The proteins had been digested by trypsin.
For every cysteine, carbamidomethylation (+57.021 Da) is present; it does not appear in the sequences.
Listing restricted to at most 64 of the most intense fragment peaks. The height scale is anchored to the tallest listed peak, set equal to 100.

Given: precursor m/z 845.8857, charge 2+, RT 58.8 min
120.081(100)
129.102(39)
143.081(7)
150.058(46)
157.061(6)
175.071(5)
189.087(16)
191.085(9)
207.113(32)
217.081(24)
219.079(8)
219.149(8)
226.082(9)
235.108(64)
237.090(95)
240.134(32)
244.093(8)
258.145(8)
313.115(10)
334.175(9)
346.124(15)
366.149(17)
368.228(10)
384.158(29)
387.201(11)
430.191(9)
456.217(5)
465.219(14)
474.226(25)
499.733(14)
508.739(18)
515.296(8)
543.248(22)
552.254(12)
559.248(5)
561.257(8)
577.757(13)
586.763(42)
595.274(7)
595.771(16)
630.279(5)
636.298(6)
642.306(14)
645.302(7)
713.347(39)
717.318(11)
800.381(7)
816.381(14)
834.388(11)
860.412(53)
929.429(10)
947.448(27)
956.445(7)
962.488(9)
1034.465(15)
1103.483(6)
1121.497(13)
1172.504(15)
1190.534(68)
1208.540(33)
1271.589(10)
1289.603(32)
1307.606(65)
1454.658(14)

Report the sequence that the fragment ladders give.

Precursor m/z = 845.8857, charge = 2+, neutral mass = 1689.757 Da.

The y series is read from the C-terminus and starts from water plus a proton (19.018):
y1 150.058: +131.040 = M
y2 237.090: +87.032 = S
y3 384.158: +147.068 = F
The gap from the last y ion to the whole peptide (MH+) is 1306.61, which corresponds to residues left unassigned

Here is the b series, read from the N-terminus and starting from a proton (1.007):
b2 217.081: +216.074 = a gap consistent with D + T, or E + S
b3 346.124: +129.043 = E
b4 474.226: +128.102 = K
b6 642.306: +168.080 = a gap consistent with A + P
b7 713.347: +71.041 = A
b8 860.412: +147.065 = F
b9 947.448: +87.036 = S
b10 1034.465: +87.017 = S
b11 1121.497: +87.032 = S
b12 1208.540: +87.043 = S
b13 1307.606: +99.066 = V
b14 1454.658: +147.052 = F
Remaining mass between the last b ion and MH+ - H2O: 218.10 = a gap consistent with A + F

Sequence with mass gaps: (216.074 Da)EK(168.080 Da)AFSSSSVFSM.

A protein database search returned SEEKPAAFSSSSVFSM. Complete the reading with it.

216.074 Da is SE, whose residues add up to 216.075.
168.080 Da is PA, whose residues add up to 168.090.
Total: 1689.756 Da calculated, 1689.757 Da from the precursor.

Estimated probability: 99%
Marked peaks: y1 = 150.058; y2 = 237.090; y3 = 384.158; b2 = 217.081; b3 = 346.124; b4 = 474.226; b6 = 642.306; b7 = 713.347; b8 = 860.412; b9 = 947.448; b10 = 1034.465; b11 = 1121.497; b11(2+) = 561.257; b12 = 1208.540; b13 = 1307.606; b14 = 1454.658; y2-H2O = 219.079; y3-H2O = 366.149; y4-H2O = 465.219; y5-H2O = 552.254; b9-H2O = 929.429; b10-H2O(2+) = 508.739; b11-H2O = 1103.483; b12-H2O = 1190.534; b12-H2O(2+) = 595.771; b13-H2O = 1289.603; b13-H2O(2+) = 645.302; a2 = 189.087; internal AA = 143.081; internal SS-H2O = 157.061; internal SS = 175.071; internal FS-CO = 207.113; internal FS = 235.108; internal PAA = 240.134; internal EK = 258.145; internal SVF = 334.175; internal KPAA = 368.228; internal PAAF = 387.201; immonium F = 120.081